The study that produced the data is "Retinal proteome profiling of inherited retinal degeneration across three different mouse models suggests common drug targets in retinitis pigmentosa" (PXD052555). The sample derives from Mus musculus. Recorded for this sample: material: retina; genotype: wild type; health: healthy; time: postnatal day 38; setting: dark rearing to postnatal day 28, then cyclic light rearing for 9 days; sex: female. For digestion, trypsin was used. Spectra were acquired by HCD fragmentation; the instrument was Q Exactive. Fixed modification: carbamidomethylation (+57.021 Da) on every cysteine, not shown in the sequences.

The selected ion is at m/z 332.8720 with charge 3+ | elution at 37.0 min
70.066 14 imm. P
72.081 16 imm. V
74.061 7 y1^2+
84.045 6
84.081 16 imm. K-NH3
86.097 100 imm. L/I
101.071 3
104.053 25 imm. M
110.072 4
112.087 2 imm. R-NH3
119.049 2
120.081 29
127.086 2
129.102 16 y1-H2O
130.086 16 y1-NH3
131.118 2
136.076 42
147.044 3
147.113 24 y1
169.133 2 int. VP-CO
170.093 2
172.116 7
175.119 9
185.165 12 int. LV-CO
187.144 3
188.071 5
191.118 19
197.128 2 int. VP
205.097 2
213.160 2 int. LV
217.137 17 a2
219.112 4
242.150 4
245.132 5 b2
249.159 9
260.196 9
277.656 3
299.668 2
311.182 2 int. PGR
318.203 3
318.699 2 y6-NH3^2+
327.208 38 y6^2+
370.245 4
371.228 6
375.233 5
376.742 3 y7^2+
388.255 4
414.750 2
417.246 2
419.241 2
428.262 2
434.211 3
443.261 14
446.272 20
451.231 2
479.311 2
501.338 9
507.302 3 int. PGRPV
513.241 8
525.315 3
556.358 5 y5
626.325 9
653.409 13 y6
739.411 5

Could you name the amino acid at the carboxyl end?
Lysine (K)

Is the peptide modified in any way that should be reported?
No modification to report.

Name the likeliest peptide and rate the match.
* MLVPGRPVK | 98%